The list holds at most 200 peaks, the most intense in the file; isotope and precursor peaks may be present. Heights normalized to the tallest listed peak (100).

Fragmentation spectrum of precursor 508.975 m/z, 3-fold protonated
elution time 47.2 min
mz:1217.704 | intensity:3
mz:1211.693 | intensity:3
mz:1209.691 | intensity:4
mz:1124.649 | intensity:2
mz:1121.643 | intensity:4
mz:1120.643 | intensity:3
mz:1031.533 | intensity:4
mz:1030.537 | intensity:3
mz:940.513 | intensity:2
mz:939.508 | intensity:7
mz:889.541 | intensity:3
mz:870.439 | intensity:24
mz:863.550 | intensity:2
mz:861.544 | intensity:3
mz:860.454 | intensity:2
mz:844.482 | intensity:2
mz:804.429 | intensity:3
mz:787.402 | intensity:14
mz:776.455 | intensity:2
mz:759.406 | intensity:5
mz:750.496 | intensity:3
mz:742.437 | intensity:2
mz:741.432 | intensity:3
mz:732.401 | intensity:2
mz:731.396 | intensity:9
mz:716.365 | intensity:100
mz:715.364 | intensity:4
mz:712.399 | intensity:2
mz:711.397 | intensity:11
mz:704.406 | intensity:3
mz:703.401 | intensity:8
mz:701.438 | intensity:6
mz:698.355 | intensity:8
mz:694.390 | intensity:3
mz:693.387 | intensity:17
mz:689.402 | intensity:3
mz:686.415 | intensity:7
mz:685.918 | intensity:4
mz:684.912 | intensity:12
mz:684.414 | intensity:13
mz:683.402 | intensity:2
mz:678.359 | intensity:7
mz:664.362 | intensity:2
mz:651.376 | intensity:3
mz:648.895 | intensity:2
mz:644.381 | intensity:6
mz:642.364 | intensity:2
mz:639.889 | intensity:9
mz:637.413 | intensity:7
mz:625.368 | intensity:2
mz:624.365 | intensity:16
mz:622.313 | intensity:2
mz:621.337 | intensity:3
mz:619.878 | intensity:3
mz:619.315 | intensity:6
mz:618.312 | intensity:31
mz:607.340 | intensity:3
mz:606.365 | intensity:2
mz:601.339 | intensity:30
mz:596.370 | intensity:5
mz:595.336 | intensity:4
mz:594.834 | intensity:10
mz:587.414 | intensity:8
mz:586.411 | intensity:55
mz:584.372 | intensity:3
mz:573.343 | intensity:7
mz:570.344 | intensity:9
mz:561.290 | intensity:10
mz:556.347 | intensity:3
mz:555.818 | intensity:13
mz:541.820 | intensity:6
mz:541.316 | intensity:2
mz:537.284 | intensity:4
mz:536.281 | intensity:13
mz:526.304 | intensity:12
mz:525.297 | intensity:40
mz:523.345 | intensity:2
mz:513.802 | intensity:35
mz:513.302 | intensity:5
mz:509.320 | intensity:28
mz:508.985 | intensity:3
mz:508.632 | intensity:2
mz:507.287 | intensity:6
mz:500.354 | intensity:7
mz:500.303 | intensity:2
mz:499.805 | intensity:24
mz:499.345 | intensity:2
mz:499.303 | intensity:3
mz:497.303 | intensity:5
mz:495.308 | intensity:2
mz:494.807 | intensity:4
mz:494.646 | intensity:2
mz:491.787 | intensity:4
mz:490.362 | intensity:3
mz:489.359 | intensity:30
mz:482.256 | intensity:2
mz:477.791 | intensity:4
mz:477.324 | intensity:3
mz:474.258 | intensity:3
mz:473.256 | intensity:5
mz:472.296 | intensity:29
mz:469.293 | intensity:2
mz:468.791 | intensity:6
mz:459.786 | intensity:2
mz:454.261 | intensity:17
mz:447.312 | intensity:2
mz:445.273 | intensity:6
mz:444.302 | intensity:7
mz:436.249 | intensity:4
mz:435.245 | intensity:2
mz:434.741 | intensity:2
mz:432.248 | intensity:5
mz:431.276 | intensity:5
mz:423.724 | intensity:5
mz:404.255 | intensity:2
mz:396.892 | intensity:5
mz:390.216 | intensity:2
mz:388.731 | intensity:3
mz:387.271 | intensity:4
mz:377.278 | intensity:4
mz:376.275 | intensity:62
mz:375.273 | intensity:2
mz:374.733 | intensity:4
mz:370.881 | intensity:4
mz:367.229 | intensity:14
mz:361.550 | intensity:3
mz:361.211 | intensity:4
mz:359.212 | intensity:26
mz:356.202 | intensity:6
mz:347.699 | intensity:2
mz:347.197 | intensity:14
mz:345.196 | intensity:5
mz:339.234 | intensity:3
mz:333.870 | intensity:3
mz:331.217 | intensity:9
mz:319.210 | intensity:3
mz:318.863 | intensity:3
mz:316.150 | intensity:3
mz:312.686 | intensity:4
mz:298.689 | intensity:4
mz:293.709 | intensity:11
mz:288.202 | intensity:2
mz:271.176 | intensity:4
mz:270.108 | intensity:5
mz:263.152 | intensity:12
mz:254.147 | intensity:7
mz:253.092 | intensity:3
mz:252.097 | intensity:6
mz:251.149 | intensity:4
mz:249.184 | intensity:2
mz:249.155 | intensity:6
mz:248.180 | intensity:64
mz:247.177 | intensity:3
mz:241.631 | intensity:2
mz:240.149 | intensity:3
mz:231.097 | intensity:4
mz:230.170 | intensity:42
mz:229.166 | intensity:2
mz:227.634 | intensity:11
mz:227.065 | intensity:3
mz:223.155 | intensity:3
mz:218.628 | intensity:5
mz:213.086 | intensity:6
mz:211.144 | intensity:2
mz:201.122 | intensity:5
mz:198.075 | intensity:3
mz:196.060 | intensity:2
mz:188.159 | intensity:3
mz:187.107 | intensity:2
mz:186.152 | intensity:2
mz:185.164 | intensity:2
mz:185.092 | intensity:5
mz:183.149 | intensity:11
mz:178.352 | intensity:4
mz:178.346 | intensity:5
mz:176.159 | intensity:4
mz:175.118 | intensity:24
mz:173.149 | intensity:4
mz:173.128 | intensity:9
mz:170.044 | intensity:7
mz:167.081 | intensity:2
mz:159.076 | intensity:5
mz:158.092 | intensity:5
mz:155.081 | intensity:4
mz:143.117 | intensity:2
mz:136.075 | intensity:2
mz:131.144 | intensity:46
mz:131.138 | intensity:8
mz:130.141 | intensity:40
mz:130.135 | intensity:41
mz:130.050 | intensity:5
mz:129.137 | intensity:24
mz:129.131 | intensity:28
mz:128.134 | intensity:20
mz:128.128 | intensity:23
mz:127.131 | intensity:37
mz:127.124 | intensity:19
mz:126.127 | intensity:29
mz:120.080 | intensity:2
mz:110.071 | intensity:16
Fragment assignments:
ion	m/z
immonium H	110.071
tag reporter	126.127
tag reporter	127.124
tag reporter	127.131
tag reporter	128.128
tag reporter	128.134
tag reporter	129.131
tag reporter	129.137
tag reporter	130.135
tag reporter	130.141
tag reporter	131.138
tag reporter	131.144
b2-H2O++	218.628
b2++	227.634
tag ion	230.170
b3-H2O++	254.147
b3++	263.152
y3++	293.709
b4++	312.686
internal SLD	316.150
a1+	339.234
b5-H2O++	347.197
b5-H2O++ isotope	347.699
b5++	356.202
b1+	367.229
y1+	376.275
y1+ isotope	377.278
b2-H2O+	436.249
b2+	454.261
y2+	489.359
y2+ isotope	490.362
a3+	497.303
b3-H2O+	507.287
b3+	525.297
b3+ isotope	526.304
y3+	586.411
y3+ isotope	587.414
a4+	596.370
b4+	624.365
b4+ isotope	625.368
a5+	683.402
y4-NH3+	684.414
b5-H2O+	693.387
b5-H2O+ isotope	694.390
y4+	701.438
b5+	711.397
b5+ isotope	712.399
b7+	939.508
b7+ isotope	940.513
Candidate sequences: {"(+229.16)-HSAVSLDPIK(+229.16)": 0.99}
Mods: a TMT 6/10/11-plex tag on the N-terminus and a TMT 6/10/11-plex tag on K10; Monoisotopic mass: 1523.9077 Da; Cleavages seen: 9 of 9; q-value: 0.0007; Protein match: Serine-threonine kinase receptor-associated protein (STRAP, Q9Y3F4); Position in protein: 209-218; Taxon: Homo sapiens; Neutral mass: 1523.903 Da; Specificity: one end was not made by the enzyme

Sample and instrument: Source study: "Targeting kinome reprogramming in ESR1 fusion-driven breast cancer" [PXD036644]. Organisms in this study: Homo sapiens and Mus musculus. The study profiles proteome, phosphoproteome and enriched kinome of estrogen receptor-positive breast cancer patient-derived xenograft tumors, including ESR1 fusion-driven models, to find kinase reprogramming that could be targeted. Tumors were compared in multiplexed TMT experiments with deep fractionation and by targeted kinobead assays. Conditions of this sample: material: patient-derived xenograft tumor; clinical group: ER-positive breast cancer; fraction: 04. Protease used: trypsin. MS/MS on LTQ Orbitrap, fragmentation by HCD.